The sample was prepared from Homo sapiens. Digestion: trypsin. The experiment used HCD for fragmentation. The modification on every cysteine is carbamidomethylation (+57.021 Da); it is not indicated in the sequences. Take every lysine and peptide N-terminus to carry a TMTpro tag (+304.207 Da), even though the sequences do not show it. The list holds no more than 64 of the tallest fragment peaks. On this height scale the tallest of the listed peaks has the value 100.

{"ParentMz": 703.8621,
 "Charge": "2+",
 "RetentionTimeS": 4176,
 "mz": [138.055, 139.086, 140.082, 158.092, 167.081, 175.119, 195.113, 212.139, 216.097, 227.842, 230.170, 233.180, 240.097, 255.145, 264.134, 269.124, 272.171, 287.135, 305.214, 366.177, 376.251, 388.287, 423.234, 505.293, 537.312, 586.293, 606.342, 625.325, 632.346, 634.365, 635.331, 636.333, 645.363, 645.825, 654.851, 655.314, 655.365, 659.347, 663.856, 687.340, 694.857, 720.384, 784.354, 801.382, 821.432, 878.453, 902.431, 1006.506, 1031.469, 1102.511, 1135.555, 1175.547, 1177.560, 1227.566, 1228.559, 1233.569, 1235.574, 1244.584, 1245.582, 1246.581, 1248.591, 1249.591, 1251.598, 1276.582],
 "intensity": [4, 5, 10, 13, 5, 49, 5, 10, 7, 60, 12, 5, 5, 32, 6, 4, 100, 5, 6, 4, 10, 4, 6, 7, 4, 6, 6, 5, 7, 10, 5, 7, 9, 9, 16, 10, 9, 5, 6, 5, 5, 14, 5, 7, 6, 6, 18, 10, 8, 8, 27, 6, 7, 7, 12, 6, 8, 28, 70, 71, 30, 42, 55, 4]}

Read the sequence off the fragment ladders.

The precursor, m/z 703.8621 with charge state 2+, has neutral mass 1405.710 Da.

y series, read from the C-terminus, starting from water plus a proton (19.018):
y1 175.119: +156.101 = R
y2 272.171: +97.052 = P
y(n) 586.293: +314.122 = a gap consistent with Q + W
y(n) 687.340: +101.047 = T
y(n) 801.382: +114.042 = N
y(n) 902.431: +101.049 = T
y(n) 1031.469: +129.038 = E
Remaining mass between the last y ion and MH+: 375.25 = A with the terminal +304.21

b series | from N-terminus | start H+ (1.007):
b1 376.251: +375.244 = A with the terminal +304.21
b2 505.293: +129.042 = E
b3 606.342: +101.049 = T
b4 720.384: +114.042 = N
b5 821.432: +101.048 = T
b6 878.453: +57.021 = G
b7 1006.506: +128.053 = Q
b8 1135.555: +129.049 = E
From the end of the b ladder to the whole peptide (MH+, less water): 253.15 = a gap consistent with P + R

AETNTGQEPR matches; calculated mass 1405.712 Da.

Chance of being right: 99%
Fragment ions: {"158.092": "y1-NH3+", "175.119": "y1+", "255.145": "y2-NH3+", "269.124": "internal-TGQ-H2O", "272.171": "y2+", "287.135": "internal-TGQ", "305.214": "tag ion", "376.251": "b1+", "505.293": "b2+", "586.293": "y5+", "606.342": "b3+", "687.340": "y6+", "694.857": "precursor-H2O++", "720.384": "b4+", "784.354": "y7-NH3+", "801.382": "y7+", "821.432": "b5+", "878.453": "b6+", "902.431": "y8+", "1006.506": "b7+", "1031.469": "y9+", "1135.555": "b8+"}